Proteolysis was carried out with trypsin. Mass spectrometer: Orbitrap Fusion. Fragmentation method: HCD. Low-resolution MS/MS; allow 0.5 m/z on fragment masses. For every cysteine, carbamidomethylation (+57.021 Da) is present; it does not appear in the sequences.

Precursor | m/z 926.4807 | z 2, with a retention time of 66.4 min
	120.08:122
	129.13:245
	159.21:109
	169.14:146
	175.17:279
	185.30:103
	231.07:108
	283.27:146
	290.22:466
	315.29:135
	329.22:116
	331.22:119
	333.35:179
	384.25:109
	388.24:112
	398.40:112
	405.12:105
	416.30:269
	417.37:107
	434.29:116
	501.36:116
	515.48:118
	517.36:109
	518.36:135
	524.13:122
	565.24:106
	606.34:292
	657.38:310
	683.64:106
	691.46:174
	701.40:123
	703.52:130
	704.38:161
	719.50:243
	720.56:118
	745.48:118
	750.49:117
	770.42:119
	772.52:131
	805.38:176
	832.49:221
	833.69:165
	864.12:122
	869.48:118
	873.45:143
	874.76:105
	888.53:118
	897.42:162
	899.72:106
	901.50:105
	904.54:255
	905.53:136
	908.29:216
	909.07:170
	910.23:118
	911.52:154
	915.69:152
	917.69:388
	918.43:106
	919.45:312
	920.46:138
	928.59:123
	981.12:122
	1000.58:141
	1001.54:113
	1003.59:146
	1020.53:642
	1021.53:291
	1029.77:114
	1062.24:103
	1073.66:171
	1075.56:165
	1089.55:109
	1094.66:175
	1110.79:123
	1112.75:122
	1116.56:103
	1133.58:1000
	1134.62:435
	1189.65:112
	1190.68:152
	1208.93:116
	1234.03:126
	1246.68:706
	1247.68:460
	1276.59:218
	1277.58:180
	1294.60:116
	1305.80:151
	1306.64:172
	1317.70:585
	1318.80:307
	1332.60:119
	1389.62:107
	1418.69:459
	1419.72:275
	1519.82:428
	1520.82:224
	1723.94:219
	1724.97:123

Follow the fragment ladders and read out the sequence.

Precursor (2+) at m/z 926.4807: neutral mass 1850.947 Da.

The y ions, taken from the C-terminus, build up from water plus a proton (19.018):
y1 175.17: +156.15 = R
y2 290.22: +115.05 = D
y3 405.12: +114.90 = D
y5 704.38: +299.26 = a gap consistent with L/I + W
y6 805.38: +101.00 = T
y7 919.45: +114.07 = N
y8 1020.53: +101.08 = T
y9 1133.58: +113.05 = L/I
y10 1246.68: +113.10 = L/I
y11 1317.70: +71.02 = A
y12 1418.69: +100.99 = T
y13 1519.82: +101.13 = T
y15 1723.94: +204.12 = a gap consistent with F + G, or G + M(+15.99)
Last y ion to MH+: 128.01 = K/Q

b ladder, starting at 1.007 for a proton, read from the N-terminus:
b ion 333.35: +332.34 = a gap that this step does not resolve
b ion 434.29: +100.94 = T
b ion 606.34: +172.05 = a gap consistent with A + T, or D + G
b ion 719.50: +113.16 = L/I
b ion 832.49: +112.99 = L/I

Putting the steps together: (K/Q)<204.12>TTALLTNT<299.26>DDR. This is not a full sequence. L = Leu or Ile.

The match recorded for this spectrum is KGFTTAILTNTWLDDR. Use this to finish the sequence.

Gap 204.12 -> GF (204.090)
Gap 299.26 -> WL (299.163)
Its calculated mass is 1850.953 Da, and the precursor gives 1850.947.

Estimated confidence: 0.99
Matched peaks: {"1133.58": "y9", "1246.68": "y10", "1020.53": "y8", "1317.70": "y11", "290.22": "y2", "1247.68": "y10 isotope", "1418.69": "y12", "1134.62": "y9 isotope", "1519.82": "y13", "917.69": "p-H2O++", "919.45": "y7", "1318.80": "y11 isotope", "606.34": "b6", "1021.53": "y8 isotope", "175.17": "y1", "1419.72": "y12 isotope", "416.30": "b4-H2O", "719.50": "b7", "1520.82": "y13 isotope", "832.49": "b8", "1723.94": "y15", "333.35": "b3", "805.38": "y6", "691.46": "a7", "704.38": "y5", "169.14": "b2-NH3", "920.46": "y7 isotope", "315.29": "b3-H2O", "518.36": "y4 or b5-NH3", "701.40": "b7-H2O", "1724.97": "y15 isotope", "120.08": "Imm-F", "720.56": "b7 isotope", "434.29": "b4", "517.36": "b5-H2O", "159.21": "Imm-W", "405.12": "y3", "901.50": "y7-H2O", "1116.56": "y9-NH3"}